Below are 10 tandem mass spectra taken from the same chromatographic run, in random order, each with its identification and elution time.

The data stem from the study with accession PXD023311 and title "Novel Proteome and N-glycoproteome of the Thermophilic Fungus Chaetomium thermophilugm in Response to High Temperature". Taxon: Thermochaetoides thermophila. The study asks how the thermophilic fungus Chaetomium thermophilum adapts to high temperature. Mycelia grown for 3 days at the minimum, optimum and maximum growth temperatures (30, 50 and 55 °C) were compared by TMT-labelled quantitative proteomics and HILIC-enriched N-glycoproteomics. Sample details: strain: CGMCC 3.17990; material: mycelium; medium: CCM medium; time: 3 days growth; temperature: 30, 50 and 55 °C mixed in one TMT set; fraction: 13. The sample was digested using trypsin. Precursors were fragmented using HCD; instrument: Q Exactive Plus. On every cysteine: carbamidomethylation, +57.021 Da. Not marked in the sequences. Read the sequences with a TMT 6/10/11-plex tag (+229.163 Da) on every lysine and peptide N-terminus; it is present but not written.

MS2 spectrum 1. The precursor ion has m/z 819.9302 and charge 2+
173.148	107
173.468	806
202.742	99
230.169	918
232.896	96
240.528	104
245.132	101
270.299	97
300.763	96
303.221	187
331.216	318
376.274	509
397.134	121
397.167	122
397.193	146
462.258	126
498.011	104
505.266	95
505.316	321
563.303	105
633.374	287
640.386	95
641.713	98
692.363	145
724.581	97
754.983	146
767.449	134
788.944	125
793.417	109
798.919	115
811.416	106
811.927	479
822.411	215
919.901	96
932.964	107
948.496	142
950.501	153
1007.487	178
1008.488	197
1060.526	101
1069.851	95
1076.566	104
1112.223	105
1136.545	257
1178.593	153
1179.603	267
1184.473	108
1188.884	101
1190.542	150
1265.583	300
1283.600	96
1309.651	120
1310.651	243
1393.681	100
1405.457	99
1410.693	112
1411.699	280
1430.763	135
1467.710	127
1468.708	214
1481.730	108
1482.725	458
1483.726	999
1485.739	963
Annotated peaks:
* 376.274 = y1
* 505.316 = y2
* 633.374 = y3
* 948.496 = y5
* 331.216 = b1
* 462.258 = b2
* 563.303 = b3
* 303.221 = a1
* 811.416 = prec-NH3 2+
* 230.169 = tag ion
Match: TMTQEWQEK
Conf.: almost certain
Eluted at 18.8 min

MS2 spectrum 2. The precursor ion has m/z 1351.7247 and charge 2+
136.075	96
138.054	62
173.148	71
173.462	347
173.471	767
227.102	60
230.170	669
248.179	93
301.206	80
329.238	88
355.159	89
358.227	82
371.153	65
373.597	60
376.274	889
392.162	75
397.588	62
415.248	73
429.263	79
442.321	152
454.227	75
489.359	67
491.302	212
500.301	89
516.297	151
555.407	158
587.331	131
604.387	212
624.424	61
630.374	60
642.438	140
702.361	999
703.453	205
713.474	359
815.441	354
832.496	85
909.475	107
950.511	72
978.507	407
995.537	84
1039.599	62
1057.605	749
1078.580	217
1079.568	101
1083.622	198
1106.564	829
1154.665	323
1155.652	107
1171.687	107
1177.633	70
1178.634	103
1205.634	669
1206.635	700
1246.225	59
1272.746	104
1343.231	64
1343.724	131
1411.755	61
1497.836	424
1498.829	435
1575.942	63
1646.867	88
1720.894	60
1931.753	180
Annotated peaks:
* 376.274 = y1
* 491.302 = y2
* 604.387 = y3
* 703.453 = y4
* 832.496 = y5
* 1057.605 = y7
* 1497.836 = y11
* 301.206 = b1
* 358.227 = b2
* 415.248 = b3
* 516.297 = b4
* 587.331 = b5
* 702.361 = b6
* 815.441 = b7
* 978.507 = b8
* 1106.564 = b9
* 1205.634 = b10
* 1039.599 = y7-H2O
* 950.511 = a8
* 1177.633 = a10
* 1343.231 = prec-NH3 2+
* 227.102 = PE internal
* 355.159 = PQE internal
* 454.227 = QVPE internal
* 136.075 = Imm-Y
* 230.170 = tag ion
* 1206.635 = b10 13C
* 1343.724 = prec-NH3 2+ 13C
* 1498.829 = y11 13C
Match: AGGTADLYQVPETLPQEVLDK
Conf.: highly likely
Eluted at 31.5 min

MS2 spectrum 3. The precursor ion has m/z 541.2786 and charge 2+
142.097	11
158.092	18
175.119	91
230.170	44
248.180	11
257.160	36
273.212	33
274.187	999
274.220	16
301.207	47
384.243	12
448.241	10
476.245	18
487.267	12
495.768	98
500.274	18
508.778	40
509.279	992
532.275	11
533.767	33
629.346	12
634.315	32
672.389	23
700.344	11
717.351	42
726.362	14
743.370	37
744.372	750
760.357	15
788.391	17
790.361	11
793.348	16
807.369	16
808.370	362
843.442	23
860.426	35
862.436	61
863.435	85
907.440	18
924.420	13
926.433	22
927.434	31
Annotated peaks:
* 175.119 = y1
* 274.187 = y2
* 476.245 = y4
* 634.315 = y6
* 301.207 = b1
* 448.241 = b2
* 808.370 = b6
* 907.440 = b7
* 158.092 = y1-NH3
* 257.160 = y2-NH3
* 717.351 = y7-CH4SO
* 384.243 = b2-CH4SO
* 629.346 = b5-CH4SO
* 744.372 = b6-CH4SO
* 790.361 = b6-H2O
* 843.442 = b7-CH4SO
* 273.212 = a1
* 509.279 = prec-CH4SO 2+
* 532.275 = prec-H2O 2+
* 230.170 = tag ion
Match: AM(ox)GTSDVR
Conf.: almost certain
Eluted at 6.3 min

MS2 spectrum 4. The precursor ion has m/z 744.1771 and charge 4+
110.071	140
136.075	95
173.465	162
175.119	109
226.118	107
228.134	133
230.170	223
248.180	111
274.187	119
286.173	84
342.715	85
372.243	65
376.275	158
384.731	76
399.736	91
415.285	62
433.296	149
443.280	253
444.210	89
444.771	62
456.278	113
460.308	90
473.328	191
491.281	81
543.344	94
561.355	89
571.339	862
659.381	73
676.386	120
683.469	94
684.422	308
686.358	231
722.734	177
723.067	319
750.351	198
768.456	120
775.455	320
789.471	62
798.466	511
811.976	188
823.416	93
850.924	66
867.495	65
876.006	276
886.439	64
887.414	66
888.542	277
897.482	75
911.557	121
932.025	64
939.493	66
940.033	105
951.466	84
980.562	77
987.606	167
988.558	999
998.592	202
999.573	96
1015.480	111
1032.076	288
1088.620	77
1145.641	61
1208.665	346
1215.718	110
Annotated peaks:
* 175.119 = y1
* 274.187 = y2
* 897.482 = y7
* 1208.665 = y10
* 811.976 = y12 2+
* 876.006 = y13 2+
* 940.033 = y14 2+
* 988.558 = y15 2+
* 659.381 = y15 3+
* 1032.076 = y16 2+
* 1088.620 = y17 2+
* 1145.641 = y18 2+
* 372.243 = b2
* 443.280 = b3
* 571.339 = b4
* 684.422 = b5
* 798.466 = b6
* 911.557 = b7
* 867.495 = y13-NH3 2+
* 980.562 = b8-H2O
* 415.285 = a3
* 543.344 = a4
* 226.118 = PQ internal
* 228.134 = IN internal
* 768.456 = PQQGK internal
* 230.170 = tag ion
Match: AAAQINLSPQQGKPLTFSFIEVR
Conf.: almost certain
Likely interfering peptide: FEGLVLVIDQHGGSGGM(ox)LR, 3+, precursor 744.06. Ions: b4 676.386, y8 750.351, b5 775.455, y9 887.414, b6 888.542, b7 987.606, b9 1215.718
Eluted at 30.7 min

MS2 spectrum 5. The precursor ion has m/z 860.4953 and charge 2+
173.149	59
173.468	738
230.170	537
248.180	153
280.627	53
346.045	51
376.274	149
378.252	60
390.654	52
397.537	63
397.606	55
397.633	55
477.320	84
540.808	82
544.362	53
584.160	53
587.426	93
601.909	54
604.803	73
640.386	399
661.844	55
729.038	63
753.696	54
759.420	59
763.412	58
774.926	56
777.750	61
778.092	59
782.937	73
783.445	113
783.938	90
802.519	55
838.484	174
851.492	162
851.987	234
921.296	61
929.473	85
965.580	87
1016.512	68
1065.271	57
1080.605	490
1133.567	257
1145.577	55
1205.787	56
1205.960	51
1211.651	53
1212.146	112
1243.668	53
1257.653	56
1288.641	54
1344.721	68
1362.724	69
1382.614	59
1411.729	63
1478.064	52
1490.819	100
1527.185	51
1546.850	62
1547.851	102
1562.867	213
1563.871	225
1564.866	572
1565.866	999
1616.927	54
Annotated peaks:
* 376.274 = y1
* 477.320 = y2
* 640.386 = y3
* 1133.567 = y7
* 587.426 = b1
* 802.519 = b3
* 965.580 = b4
* 1080.605 = b5
* 540.808 = b5 2+
* 1243.668 = b6
* 1344.721 = b7
* 851.492 = prec-H2O 2+
* 851.987 = prec-NH3 2+
* 230.170 = tag ion
Match: KTNYDYTK
Conf.: almost certain
Eluted at 12.5 min

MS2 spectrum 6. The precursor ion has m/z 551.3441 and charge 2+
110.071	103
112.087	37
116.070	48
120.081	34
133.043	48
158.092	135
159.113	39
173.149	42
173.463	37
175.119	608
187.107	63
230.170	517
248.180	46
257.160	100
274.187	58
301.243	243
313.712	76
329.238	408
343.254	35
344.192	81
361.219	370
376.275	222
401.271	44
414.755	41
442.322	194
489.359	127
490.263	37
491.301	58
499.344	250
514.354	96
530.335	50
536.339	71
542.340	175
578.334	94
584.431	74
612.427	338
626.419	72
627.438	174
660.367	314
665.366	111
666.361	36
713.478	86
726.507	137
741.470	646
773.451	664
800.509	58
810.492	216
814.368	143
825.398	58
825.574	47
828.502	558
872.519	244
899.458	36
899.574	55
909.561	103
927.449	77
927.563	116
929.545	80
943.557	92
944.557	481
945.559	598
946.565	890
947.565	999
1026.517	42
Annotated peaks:
* 175.119 = y1
* 274.187 = y2
* 361.219 = y3
* 490.263 = y4
* 660.367 = y6
* 773.451 = y7
* 329.238 = b1
* 442.322 = b2
* 499.344 = b3
* 612.427 = b4
* 741.470 = b5
* 828.502 = b6
* 927.563 = b7
* 158.092 = y1-NH3
* 257.160 = y2-NH3
* 344.192 = y3-NH3
* 810.492 = b6-H2O
* 909.561 = b7-H2O
* 301.243 = a1
* 584.431 = a4
* 713.478 = a5
* 800.509 = a6
* 899.574 = a7
* 542.340 = prec-H2O 2+
* 159.113 = SV-CO internal
* 187.107 = SV internal
* 112.087 = Imm-R-NH3
* 230.170 = tag ion
Match: VLGLESVR
Conf.: almost certain
Eluted at 22.0 min

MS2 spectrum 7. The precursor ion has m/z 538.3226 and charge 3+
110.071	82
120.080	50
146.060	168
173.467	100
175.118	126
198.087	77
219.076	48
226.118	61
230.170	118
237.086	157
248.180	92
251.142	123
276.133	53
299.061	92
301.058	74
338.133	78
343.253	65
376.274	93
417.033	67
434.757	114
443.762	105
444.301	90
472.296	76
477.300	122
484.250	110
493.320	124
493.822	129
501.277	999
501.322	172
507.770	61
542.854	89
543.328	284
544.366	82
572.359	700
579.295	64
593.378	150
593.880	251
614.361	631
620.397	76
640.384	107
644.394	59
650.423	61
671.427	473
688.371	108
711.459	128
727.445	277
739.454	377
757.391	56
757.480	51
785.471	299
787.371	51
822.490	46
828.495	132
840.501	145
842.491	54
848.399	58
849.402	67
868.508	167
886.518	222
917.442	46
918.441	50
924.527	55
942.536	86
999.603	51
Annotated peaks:
* 175.118 = y1
* 501.277 = y4
* 251.142 = y4 2+
* 614.361 = y5
* 727.445 = y6
* 828.495 = y7
* 942.536 = y8
* 444.301 = b2
* 501.322 = b3
* 572.359 = b4
* 671.427 = b5
* 785.471 = b6
* 886.518 = b7
* 999.603 = b8
* 484.250 = y4-NH3
* 924.527 = y8-H2O
* 868.508 = b7-H2O
* 544.366 = a4
* 757.480 = a6
* 226.118 = PQ internal
* 230.170 = tag ion
Match: TIGAVNTIIPQTR
Conf.: almost certain
Eluted at 22.6 min

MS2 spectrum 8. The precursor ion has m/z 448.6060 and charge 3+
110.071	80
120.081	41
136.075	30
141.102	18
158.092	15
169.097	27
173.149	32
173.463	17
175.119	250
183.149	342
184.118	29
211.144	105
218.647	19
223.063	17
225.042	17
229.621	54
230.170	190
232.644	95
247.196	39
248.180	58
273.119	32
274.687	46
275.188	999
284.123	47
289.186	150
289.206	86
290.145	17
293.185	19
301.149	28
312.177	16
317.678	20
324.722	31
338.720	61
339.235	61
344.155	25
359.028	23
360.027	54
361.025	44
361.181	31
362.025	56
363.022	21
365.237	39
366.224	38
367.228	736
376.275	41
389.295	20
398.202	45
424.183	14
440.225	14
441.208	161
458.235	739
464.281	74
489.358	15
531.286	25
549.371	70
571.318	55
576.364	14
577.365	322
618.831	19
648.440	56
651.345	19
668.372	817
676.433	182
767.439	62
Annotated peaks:
* 175.119 = y1
* 290.145 = y2
* 361.181 = y3
* 458.235 = y4
* 229.621 = y4 2+
* 571.318 = y5
* 668.372 = y6
* 767.439 = y7
* 367.228 = b1
* 184.118 = b1 2+
* 464.281 = b2
* 232.644 = b2 2+
* 577.365 = b3
* 289.186 = b3 2+
* 676.433 = b4
* 338.720 = b4 2+
* 158.092 = y1-NH3
* 273.119 = y2-NH3
* 344.155 = y3-NH3
* 440.225 = y4-H2O
* 441.208 = y4-NH3
* 651.345 = y6-NH3
* 339.235 = a1
* 549.371 = a3
* 648.440 = a4
* 141.102 = PA-CO internal
* 169.097 = PA internal
* 183.149 = PL-CO internal
* 211.144 = PL internal
* 284.123 = PAD internal
* 110.071 = Imm-H
* 230.170 = tag ion
Match: HPLVPIPADR
Conf.: almost certain
Eluted at 15.1 min

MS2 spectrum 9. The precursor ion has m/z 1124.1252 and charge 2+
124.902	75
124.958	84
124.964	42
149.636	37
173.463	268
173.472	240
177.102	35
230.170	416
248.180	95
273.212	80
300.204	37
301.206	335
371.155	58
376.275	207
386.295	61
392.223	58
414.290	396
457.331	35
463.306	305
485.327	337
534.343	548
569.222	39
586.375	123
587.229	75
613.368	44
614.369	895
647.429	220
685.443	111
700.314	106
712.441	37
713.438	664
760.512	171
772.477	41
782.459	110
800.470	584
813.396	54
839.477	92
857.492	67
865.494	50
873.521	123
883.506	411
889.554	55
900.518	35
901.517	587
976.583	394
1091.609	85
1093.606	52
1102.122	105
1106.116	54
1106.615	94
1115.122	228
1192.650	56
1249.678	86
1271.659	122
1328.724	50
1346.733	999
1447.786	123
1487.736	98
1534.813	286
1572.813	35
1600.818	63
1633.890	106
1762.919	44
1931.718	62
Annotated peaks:
* 376.275 = y1
* 463.306 = y2
* 534.343 = y3
* 647.429 = y4
* 760.512 = y5
* 889.554 = y6
* 976.583 = y7
* 1091.609 = y8
* 1192.650 = y9
* 1249.678 = y10
* 1346.733 = y11
* 1447.786 = y12
* 1534.813 = y13
* 1633.890 = y14
* 1762.919 = y15
* 301.206 = b1
* 414.290 = b2
* 485.327 = b3
* 614.369 = b4
* 713.438 = b5
* 800.470 = b6
* 901.517 = b7
* 1271.659 = b11
* 1487.736 = b13
* 1600.818 = b14
* 1328.724 = y11-H2O
* 782.459 = b6-H2O
* 883.506 = b7-H2O
* 273.212 = a1
* 386.295 = a2
* 457.331 = a3
* 586.375 = a4
* 685.443 = a5
* 772.477 = a6
* 873.521 = a7
* 1115.122 = prec-H2O 2+
* 371.155 = PGTD internal
* 587.229 = PGTDSE internal
* 230.170 = tag ion
Match: ALAEVSTPGTDSELIASK
Conf.: almost certain
Eluted at 24.3 min

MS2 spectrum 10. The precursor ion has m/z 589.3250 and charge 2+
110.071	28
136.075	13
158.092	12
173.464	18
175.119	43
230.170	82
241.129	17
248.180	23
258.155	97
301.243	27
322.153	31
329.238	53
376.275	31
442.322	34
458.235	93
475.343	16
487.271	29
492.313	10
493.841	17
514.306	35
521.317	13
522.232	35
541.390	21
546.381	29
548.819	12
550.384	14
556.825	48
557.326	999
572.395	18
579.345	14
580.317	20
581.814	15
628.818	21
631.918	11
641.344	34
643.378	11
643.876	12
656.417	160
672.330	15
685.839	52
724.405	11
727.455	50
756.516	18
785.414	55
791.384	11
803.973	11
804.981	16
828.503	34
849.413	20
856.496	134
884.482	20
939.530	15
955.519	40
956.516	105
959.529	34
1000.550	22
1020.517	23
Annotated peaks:
* 175.119 = y1
* 322.153 = y2
* 522.232 = y4
* 849.413 = y7
* 329.238 = b1
* 442.322 = b2
* 541.390 = b3
* 656.417 = b4
* 727.455 = b5
* 856.496 = b6
* 158.092 = y1-NH3
* 258.155 = y2-CH4SO
* 458.235 = y4-CH4SO
* 672.330 = y6-CH4SO
* 785.414 = y7-CH4SO
* 939.530 = b7-CH4SO
* 301.243 = a1
* 828.503 = a6
* 557.326 = prec-CH4SO 2+
* 580.317 = prec-H2O 2+
* 230.170 = tag ion
Match: VLVDAEM(ox)R
Conf.: almost certain
Eluted at 16.0 min